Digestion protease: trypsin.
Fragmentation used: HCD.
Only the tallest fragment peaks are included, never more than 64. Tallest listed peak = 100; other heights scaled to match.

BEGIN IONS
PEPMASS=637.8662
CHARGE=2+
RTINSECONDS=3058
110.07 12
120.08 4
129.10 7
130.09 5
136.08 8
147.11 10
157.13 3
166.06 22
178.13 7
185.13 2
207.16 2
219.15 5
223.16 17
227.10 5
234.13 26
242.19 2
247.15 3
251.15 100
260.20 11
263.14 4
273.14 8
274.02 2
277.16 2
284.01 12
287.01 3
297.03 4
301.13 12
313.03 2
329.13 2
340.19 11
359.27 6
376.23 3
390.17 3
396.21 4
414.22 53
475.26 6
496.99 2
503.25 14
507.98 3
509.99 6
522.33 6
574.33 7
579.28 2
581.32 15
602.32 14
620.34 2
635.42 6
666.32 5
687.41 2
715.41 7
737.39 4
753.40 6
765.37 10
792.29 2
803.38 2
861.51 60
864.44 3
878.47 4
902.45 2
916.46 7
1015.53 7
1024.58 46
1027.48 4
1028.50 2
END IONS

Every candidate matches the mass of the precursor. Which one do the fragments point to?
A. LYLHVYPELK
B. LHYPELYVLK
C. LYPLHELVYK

LHYPELYVLK, candidate B. Matched b and y ion counts: 5 for A, 13 for B and 5 for C.

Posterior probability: 99%
Fragment assignments: 110.07 immonium H, 129.10 y1-H2O, 130.09 y1-NH3, 136.08 immonium Y, 147.11 y1, 223.16 a2, 227.10 internal-PE, 242.19 y2-H2O, 251.15 b2, 260.20 y2, 263.14 internal-YV, 273.14 internal-HY-CO, 277.16 internal-LY, 301.13 internal-HY, 340.19 internal-PEL, 359.27 y3, 376.23 internal-LYV, 390.17 internal-YPE, 396.21 b3-H2O, 414.22 b3, 503.25 internal-YPEL, 522.33 y4, 581.32 y9++, 602.32 internal-PELYV, 635.42 y5, 715.41 internal-PELYVL, 753.40 b6, 861.51 y7, 916.46 b7, 1015.53 b8, 1024.58 y8